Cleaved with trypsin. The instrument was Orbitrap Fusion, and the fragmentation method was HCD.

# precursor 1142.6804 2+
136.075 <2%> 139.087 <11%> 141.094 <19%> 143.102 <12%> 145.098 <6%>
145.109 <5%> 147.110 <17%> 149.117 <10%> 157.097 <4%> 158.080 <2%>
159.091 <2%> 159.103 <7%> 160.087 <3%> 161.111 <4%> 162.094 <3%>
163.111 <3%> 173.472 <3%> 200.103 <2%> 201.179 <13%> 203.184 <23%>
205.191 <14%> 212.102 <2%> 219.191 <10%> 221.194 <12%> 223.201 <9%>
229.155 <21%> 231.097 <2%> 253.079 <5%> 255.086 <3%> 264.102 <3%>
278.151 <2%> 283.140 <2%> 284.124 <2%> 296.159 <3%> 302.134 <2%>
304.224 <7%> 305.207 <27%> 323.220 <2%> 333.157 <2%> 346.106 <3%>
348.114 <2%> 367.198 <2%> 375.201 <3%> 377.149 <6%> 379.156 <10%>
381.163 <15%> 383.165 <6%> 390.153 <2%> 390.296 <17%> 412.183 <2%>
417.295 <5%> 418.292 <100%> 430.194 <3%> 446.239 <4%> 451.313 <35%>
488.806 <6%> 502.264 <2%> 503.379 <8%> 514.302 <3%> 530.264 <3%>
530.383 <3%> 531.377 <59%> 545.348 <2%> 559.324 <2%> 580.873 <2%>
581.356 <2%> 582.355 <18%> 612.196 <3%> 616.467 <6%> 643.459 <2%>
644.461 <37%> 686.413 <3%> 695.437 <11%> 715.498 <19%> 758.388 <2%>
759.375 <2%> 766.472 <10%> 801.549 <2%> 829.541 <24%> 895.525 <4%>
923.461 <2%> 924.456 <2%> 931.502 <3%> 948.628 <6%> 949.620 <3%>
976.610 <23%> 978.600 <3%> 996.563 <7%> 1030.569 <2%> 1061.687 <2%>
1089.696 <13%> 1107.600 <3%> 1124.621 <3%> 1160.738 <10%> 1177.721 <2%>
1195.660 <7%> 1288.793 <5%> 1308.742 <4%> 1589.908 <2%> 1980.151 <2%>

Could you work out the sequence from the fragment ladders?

Precursor m/z 1142.6804 at 2+ works out to 2283.346 Da neutral mass.

y series, reading in from the C-terminus, initial value water plus a proton (19.018):
y1 451.313: +432.295 = K(+304.21)
y2 582.355: +131.042 = M
y3 695.437: +113.082 = L/I
y4 766.472: +71.035 = A
y5 895.525: +129.053 = E
y6 996.563: +101.038 = T
y7 1124.621: +128.058 = Q
y8 1195.660: +71.039 = A
y9 1308.742: +113.082 = L/I
Subtracting the last y ion from MH+: 975.61 = an unread stretch

The b ions, taken from the N-terminus, build up from a proton (1.007):
b1 418.292: +417.285 = L/I with the terminal +304.21
b2 531.377: +113.085 = L/I
b3 644.461: +113.084 = L/I
b4 715.498: +71.037 = A
b5 829.541: +114.043 = N
b6 976.610: +147.069 = F
b7 1089.696: +113.086 = L/I
b8 1160.738: +71.042 = A
b9 1288.793: +128.055 = Q
b 1589.908: +301.115 = a gap that could be D + W
Mass difference, last b ion to MH+ minus H2O: 676.43 = an unread stretch

The spectrum is assigned to [+304.2054]-ILLANFLAQTEALMK[+304.2054], calculated mass 2283.349 Da. Note that the steps do not separate L from I.

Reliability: near certain
Fragment assignments: y1 (451.31), y2 (582.36), y3 (695.44), y4 (766.47), y5 (895.53), y6 (996.56), y7 (1124.62), y8 (1195.66), y9 (1308.74), b1 (418.29), b2 (531.38), b3 (644.46), b4 (715.50), b5 (829.54), b6 (976.61), b7 (1089.70), b8 (1160.74), b9 (1288.79), b12 (1589.91), y7-NH3 (1107.60), a1 (390.30), a2 (503.38), a3 (616.47), a5 (801.55), internal AQ (200.10), internal TE (231.10), internal TEA-H2O (284.12), internal TEA (302.13), internal ANF (333.16), internal NFL (375.20), internal AQTE (430.19), internal LANF (446.24)